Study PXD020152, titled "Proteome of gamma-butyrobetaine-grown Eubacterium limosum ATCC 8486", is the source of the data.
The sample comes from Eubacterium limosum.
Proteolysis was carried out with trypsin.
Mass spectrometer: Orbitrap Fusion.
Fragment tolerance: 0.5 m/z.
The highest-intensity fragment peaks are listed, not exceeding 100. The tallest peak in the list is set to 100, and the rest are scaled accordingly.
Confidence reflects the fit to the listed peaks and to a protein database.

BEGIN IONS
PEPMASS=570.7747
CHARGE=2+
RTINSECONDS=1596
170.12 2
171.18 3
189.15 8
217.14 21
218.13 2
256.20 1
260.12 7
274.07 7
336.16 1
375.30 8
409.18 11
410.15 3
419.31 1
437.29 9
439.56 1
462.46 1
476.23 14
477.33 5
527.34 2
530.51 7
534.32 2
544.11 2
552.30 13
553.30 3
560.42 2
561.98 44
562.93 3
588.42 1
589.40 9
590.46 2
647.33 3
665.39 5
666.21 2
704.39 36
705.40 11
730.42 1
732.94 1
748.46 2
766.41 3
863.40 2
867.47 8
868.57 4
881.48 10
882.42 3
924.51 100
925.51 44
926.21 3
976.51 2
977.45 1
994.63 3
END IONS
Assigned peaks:
924.51	y8
925.51	y8 M+1
561.98	p-H2O^2+
704.39	y6
217.14	b2
476.23	y4
552.30	b5
409.18	a4
705.40	y6 M+1
881.48	b8
589.40	y5
437.29	b4
189.15	a2
867.47	y7
375.30	y3
260.12	y2
274.07	b3
665.39	b6
477.33	y4 M+1
868.57	y7 M+1
647.33	b6-H2O
994.63	b9
553.30	b5 M+1
766.41	b7
882.42	b8 M+1
534.32	b5-H2O
976.51	b9-H2O
590.46	y5 M+1
666.21	b6 M+1
977.45	b9-H2O M+1
Best match: SEGYDITDLK
Chance of being right: 99%
PTMs: none
Chemical formula: C49H77N11O20
Bonds covered: 8 of 9
Protein match: Ribose-5-phosphate isomerase (B2M23_01950, A0AAC9QRL3)
Protein positions: 24-33
Precursor neutral mass: 1139.535 Da